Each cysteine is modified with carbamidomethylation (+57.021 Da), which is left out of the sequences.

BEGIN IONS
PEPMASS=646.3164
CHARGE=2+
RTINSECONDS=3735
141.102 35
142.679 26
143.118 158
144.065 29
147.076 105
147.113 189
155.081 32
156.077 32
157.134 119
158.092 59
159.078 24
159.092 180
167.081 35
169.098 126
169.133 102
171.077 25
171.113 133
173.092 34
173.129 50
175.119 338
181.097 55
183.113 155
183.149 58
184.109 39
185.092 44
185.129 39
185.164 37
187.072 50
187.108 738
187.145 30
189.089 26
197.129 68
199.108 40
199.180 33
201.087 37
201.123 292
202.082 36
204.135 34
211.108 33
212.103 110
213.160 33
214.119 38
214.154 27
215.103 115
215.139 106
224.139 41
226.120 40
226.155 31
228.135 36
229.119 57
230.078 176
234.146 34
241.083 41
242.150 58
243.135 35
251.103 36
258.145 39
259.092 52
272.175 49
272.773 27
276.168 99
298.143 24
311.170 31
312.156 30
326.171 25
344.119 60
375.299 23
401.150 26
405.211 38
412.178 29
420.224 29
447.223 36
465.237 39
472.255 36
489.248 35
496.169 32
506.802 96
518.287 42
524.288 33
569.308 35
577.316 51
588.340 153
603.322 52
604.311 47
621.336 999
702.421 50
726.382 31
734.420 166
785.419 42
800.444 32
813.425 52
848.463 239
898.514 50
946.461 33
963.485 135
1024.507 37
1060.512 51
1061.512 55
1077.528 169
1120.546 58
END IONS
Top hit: DVNDNLPTFTR
P(correct): 99%
Modified residues: none | Chemical formula: C55H86N16O20 | Error: -1.7 ppm | Intensity explained: 49% | Backbone bonds with an ion: 8 of 10 | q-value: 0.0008 | Stretches of unproven order: D1-V2, T8-F9
Interpreted peaks: 158.09 [y(1)-NH3], 171.11 [int. PT-CO], 175.12 [y(1)], 181.10 [int. PT-H2O], 187.11 [a(2)], 199.11 [int. PT], 202.08 [int. ND-CO], 214.12 [int. VN], 215.10 [b(2)], 228.14 [int. NL], 230.08 [int. ND], 276.17 [y(2)], 311.17 [y(5)++], 344.12 [int. NDN], 447.22 [int. PTFT], 524.29 [y(4)], 603.32 [y(5)-H2O], 604.31 [y(5)-NH3], 621.34 [y(5)], 734.42 [y(6)], 848.46 [y(7)], 946.46 [y(8)-NH3], 963.49 [y(8)], 1060.51 [y(9)-NH3], 1061.51 [y(9)-NH3 iso1], 1077.53 [y(9)]

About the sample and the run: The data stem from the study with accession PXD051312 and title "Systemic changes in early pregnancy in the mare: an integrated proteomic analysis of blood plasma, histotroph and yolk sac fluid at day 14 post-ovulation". organism=Equus caballus. Peptides were generated by digestion with trypsin. Fragmentation technique: HCD.